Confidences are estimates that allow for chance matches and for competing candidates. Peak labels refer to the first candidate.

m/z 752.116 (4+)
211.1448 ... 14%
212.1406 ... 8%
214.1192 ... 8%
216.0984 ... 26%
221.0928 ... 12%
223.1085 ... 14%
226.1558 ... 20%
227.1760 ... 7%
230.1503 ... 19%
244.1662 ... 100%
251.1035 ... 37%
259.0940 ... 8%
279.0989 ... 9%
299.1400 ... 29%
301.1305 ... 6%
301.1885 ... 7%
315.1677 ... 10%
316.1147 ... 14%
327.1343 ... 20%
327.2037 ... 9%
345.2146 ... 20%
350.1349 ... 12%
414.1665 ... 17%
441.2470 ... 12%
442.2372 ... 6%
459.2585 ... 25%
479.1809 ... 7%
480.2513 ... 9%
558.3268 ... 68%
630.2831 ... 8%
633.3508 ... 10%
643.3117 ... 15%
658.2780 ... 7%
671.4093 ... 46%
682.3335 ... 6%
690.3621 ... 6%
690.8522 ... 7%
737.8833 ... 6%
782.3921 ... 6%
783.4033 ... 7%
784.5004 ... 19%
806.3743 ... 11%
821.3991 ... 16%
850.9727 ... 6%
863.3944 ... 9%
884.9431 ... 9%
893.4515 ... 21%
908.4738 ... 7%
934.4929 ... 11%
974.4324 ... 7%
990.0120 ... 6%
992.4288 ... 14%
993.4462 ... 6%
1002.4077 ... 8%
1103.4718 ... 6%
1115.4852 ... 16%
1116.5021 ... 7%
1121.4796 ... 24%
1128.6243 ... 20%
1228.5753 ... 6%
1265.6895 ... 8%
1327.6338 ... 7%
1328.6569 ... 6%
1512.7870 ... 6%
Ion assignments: y2 (244.17); y3 (345.21); y4 (459.26); y5 (558.33); y6 (671.41); y7 (784.50); y11 (1128.62); y12 (1265.69); y12²⁺ (633.35); y13²⁺ (690.36); y14²⁺ (783.40); y16²⁺ (893.45); b2 (230.15); b4 (480.25); b5 (643.31); b6 (806.37); b7 (863.39); b8 (992.43); b9 (1121.48); y2-H2O (226.16); y3-H2O (327.20); y4-H2O (441.25); y16-NH3²⁺ (884.94); b2-H2O (212.14); b8-H2O (974.43); b9-H2O (1103.47); b11-H2O²⁺ (630.28); int. VN (214.12); int. NT (216.10); int. YG (221.09); int. SY-CO (223.11); int. LI (227.18); int. SY (251.10); int. EE (259.09); int. YY-CO (299.14); int. WN (301.13); int. VNT (315.17); int. GEE (316.11); int. YY (327.13); int. YGE (350.13); int. SYY (414.17); int. YGEE (479.18)
Proposed peptide: TKSYYYGEEVGYWNHGDTALIVNTPK
P(correct): 99%
Mods: none; Chemical formula: C138H197N33O43; Explained intensity: 81%; Bonds covered: 18 of 25; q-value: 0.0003; Stretches of unproven order: T1-K2, S3-Y4, G11-Y12, G16-A19, P25-K26

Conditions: Source organism: Nitrospira moscoviensis. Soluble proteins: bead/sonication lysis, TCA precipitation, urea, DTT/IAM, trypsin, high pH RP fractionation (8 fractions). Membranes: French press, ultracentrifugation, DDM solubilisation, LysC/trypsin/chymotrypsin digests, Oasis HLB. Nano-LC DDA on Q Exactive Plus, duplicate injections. Cleaved with trypsin.